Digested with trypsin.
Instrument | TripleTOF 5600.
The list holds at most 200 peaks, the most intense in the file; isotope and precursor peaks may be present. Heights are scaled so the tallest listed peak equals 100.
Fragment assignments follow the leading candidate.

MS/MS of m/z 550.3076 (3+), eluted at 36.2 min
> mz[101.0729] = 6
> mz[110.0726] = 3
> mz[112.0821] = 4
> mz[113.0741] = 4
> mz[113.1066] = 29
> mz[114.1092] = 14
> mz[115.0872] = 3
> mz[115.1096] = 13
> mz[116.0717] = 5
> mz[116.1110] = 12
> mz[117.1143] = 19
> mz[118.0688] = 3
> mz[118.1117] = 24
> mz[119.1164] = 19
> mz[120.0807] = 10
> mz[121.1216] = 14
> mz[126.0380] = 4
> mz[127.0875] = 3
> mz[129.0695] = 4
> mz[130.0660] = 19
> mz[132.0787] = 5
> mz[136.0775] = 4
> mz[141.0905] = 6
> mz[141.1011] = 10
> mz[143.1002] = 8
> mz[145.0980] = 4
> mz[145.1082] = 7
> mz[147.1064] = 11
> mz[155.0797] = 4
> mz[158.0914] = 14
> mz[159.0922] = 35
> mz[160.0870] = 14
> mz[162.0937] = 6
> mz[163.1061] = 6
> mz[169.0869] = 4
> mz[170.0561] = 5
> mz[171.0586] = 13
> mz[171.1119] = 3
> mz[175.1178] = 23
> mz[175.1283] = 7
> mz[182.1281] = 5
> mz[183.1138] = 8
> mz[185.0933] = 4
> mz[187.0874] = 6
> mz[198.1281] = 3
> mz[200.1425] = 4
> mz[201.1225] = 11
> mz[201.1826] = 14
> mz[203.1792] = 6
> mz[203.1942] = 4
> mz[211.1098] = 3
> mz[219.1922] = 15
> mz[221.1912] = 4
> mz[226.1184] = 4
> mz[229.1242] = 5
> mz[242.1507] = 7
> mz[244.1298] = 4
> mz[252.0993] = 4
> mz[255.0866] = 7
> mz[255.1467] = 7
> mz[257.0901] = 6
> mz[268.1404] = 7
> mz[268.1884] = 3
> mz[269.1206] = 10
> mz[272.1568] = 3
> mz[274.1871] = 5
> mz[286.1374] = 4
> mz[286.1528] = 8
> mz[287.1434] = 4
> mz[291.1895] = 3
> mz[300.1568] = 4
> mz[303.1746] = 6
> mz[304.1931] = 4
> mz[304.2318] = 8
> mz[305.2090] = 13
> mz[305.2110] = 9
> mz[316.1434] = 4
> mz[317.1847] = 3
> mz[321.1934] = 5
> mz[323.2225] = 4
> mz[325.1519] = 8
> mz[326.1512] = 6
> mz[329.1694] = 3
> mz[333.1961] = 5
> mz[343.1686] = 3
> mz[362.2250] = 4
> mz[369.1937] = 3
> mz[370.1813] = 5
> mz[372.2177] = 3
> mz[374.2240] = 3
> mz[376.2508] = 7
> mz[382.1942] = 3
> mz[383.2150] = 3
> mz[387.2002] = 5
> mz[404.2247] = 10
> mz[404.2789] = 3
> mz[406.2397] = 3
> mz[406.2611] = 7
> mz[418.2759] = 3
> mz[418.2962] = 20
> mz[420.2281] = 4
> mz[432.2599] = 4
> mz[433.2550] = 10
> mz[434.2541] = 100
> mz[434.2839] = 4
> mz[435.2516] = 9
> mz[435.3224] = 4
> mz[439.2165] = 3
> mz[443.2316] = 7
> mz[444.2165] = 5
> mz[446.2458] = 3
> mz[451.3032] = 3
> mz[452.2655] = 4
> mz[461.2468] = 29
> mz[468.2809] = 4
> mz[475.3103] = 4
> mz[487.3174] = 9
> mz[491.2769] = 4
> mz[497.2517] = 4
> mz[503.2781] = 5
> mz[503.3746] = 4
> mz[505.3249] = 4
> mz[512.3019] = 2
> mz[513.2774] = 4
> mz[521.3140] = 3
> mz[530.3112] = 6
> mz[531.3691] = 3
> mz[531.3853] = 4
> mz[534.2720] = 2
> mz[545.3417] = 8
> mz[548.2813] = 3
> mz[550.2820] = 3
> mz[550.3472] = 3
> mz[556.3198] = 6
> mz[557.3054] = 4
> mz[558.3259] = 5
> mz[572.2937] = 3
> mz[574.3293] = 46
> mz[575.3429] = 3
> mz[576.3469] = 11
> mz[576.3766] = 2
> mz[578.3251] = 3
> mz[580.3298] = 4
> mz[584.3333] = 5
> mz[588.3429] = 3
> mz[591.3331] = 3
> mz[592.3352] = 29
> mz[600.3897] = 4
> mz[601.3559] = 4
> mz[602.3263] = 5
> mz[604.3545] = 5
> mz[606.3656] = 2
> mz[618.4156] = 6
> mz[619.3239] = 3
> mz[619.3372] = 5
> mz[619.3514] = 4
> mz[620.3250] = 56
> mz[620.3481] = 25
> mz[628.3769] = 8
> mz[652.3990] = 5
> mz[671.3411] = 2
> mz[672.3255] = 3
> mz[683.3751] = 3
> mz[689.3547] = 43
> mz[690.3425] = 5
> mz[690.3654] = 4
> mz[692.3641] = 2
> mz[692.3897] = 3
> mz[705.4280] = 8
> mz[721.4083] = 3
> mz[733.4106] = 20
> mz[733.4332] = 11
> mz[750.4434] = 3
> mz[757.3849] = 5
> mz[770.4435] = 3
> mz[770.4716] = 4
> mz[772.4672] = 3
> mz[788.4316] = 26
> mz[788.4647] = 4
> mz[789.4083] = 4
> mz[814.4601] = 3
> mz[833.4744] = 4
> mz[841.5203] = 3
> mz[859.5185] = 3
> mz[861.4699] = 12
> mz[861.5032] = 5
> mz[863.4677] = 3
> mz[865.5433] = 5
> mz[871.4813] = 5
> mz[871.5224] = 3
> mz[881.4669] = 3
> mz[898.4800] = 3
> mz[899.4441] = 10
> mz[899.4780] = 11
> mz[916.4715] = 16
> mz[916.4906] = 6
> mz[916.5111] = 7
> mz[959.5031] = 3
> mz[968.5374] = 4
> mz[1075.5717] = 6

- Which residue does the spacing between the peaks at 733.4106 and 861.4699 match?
  The gap is 128.0593, which matches glutamine (Q), residue mass 128.0586.

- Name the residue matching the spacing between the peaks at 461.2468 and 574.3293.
  The residue mass of leucine or isoleucine (L/I) is 113.0841, which matches the gap of 113.0825.

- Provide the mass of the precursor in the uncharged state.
  It is 1647.901 Da, since (m/z − 1.00728) × 3 gives that value.

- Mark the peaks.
  m/z 113.11: reporter
m/z 114.11: reporter
m/z 115.11: reporter
m/z 116.11: reporter
m/z 117.11: reporter
m/z 118.11: reporter
m/z 119.12: reporter
m/z 121.12: reporter
m/z 158.09: y1-NH3
m/z 159.09: imm W
m/z 171.11: int(LG)
m/z 175.12: y1
m/z 242.15: int(LQ)
m/z 286.14: int(DLG)
m/z 286.15: y2-NH3
m/z 303.17: y2
m/z 305.21: cleaved tag
m/z 387.20: y3-NH3
m/z 404.22: y3
m/z 406.26: a1
m/z 434.25: b1
m/z 443.23: y4-H2O
m/z 444.22: y4-NH3
m/z 461.25: y4
m/z 556.32: y5-H2O
m/z 557.31: y5-NH3
m/z 574.33: y5
m/z 592.34: a2
m/z 602.33: b2-H2O
m/z 620.33: b2
m/z 671.34: y6-H2O
m/z 672.33: y6-NH3
m/z 689.35: y6
m/z 705.43: a3
m/z 733.41: b3
m/z 788.43: y7
m/z 833.47: a4
m/z 861.47: b4
m/z 898.48: y8-H2O
m/z 899.44: y8-NH3
m/z 916.49: y8
m/z 1075.57: b6

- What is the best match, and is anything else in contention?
  [iTRAQ8plex]-EWLQVDLGTQR
P(correct): 90%